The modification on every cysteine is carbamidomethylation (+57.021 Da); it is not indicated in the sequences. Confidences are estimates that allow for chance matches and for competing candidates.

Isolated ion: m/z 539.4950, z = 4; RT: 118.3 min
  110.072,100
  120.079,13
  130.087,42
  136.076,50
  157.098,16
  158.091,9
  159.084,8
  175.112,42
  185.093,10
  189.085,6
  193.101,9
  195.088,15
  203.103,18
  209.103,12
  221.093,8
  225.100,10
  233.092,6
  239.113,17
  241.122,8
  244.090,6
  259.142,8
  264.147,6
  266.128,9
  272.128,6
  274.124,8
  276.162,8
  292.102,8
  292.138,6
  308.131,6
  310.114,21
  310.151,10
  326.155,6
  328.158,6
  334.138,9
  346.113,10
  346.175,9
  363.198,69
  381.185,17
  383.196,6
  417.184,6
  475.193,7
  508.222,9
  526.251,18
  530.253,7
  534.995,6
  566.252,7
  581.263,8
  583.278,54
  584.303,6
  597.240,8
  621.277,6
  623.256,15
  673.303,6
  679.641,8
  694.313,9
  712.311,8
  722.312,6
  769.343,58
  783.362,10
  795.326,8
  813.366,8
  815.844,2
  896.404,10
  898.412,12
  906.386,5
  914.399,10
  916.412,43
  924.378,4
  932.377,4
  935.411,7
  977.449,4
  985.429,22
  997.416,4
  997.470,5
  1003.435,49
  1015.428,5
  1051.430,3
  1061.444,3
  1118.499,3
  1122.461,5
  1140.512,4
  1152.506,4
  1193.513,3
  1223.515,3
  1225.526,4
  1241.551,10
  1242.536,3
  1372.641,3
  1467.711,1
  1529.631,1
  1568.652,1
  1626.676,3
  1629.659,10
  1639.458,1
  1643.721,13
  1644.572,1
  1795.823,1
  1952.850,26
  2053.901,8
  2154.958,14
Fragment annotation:
276.162 y2
363.198 y3
583.278 y5
769.343 y7
916.412 y8
1003.435 y9
1140.512 y10
1241.551 y11
621.277 y11++
1643.721 y15
1952.850 y18
2053.901 y19
203.103 b2
783.362 b8
914.399 b9
508.222 b10++
1152.506 b11
722.312 b14++
158.091 y1-NH3
259.142 y2-NH3
346.175 y3-NH3
566.252 y5-NH3
694.313 y6-H2O
898.412 y8-H2O
985.429 y9-H2O
1568.652 y14-H2O
1626.676 y15-NH3
813.366 y15-H2O++
185.093 b2-H2O
896.404 b9-H2O
534.995 parent-H2O++++
189.085 int ST
195.088 int HG
209.103 int AH
221.093 int GY
239.113 int TH
244.090 int GEG
292.138 int TAH-H2O
310.114 int HGD
310.151 int TAH
334.138 int FGE
110.072 immonium H
120.079 immonium F
136.076 immonium Y
Top candidate: TTTAHGDVMTHSFGEGYSTR (very high, 99%)
Elemental formula: C90H135N27O33S
Error: +3.4 ppm
Bonds covered: 13 of 19
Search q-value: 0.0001
Order taken from the database: T3-H5, G6-V8, G16-Y17, T19-R20

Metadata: Embryos from imbibed half-grains were extracted in 8 M urea, digested with Lys-C and trypsin, and SDB-XC desalted. Phosphopeptides were enriched by HAMMOC titania tips and analysed by LC-MS/MS on a TripleTOF 5600. Enzyme: trypsin. The instrument was TripleTOF 5600.